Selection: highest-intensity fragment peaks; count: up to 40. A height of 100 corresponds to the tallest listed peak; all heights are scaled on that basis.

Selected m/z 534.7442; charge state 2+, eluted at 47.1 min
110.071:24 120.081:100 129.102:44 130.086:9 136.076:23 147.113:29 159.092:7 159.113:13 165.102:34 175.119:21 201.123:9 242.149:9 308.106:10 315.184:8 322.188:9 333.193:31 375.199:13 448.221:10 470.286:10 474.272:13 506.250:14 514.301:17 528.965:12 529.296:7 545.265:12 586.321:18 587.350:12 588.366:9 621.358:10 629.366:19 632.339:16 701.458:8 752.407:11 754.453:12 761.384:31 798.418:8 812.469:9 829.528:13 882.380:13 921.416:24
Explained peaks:
- 147.113: y1
- 333.193: y2
- 448.221: y3
- 632.339: y5
- 761.384: y6
- 921.416: y7
- 308.106: b2
- 129.102: y1-18
- 130.086: y1-17
- 315.184: y2-18
- 120.081: Imm-F
- 159.092: Imm-W
Plausible peptides: {"FC[+57.0215]EALDWK": 0.99}
PTMs: carbamidomethylation on C2; Formula: C49H69N11O14S; Matched intensity: 46%; Bond coverage: 6 of 7; From protein: Adhesion G protein-coupled receptor L2 (Adgrl2, Q8JZZ7); Neutral mass: 1067.474 Da; Order taken from the database: A4-L5

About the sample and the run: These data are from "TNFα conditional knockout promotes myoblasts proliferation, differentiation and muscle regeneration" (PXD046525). The sample was prepared from Mus musculus. Recorded for this sample: material: primary myoblasts; genotype: floxed control (Tnf flox); time: 2 days differentiation; extract: cytoplasmic protein fraction. The proteins were cleaved with trypsin. Peptides were fragmented with HCD and the spectra were recorded on Orbitrap Exploris 480.